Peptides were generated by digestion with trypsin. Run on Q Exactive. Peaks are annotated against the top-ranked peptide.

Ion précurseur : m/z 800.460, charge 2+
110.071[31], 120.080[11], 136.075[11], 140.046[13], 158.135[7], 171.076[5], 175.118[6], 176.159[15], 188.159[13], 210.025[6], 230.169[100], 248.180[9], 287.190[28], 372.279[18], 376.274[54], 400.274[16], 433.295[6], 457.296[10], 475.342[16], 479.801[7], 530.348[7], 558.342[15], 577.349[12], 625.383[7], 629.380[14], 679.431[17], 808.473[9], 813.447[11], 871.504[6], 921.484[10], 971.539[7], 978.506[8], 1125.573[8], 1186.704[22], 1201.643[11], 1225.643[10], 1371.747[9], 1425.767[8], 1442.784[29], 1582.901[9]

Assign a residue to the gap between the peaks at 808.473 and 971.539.
The peaks are 163.066 apart, matching tyrosine (Y) with residue mass 163.063.

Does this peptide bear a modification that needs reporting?
Yes (a TMT 6/10/11-plex tag on the N-terminus and a TMT 6/10/11-plex tag on K11).

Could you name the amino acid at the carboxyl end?
Lysine, K.

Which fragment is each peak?
230.17 [tag ion], 376.27 [y1], 287.19 [b1], 372.28 [a2], 679.43 [y4], 475.34 [y2], 400.27 [b2], 558.34 [b4], 629.38 [b5], 120.08 [immonium F], 136.08 [immonium Y], 457.30 [b3], 921.48 [b7], 808.47 [y5], 1125.57 [b9], 978.51 [b8], 530.35 [a4], 971.54 [y6]

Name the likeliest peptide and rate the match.
[TMT6plex]-GIGTAYEGFVK[TMT6plex] (99%)

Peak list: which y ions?
y1, y2, y4, y5 and y6.

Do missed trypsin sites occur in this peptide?
Count: 0.

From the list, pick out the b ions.
b1, b2, b3, b4, b5, b7, b8 and b9.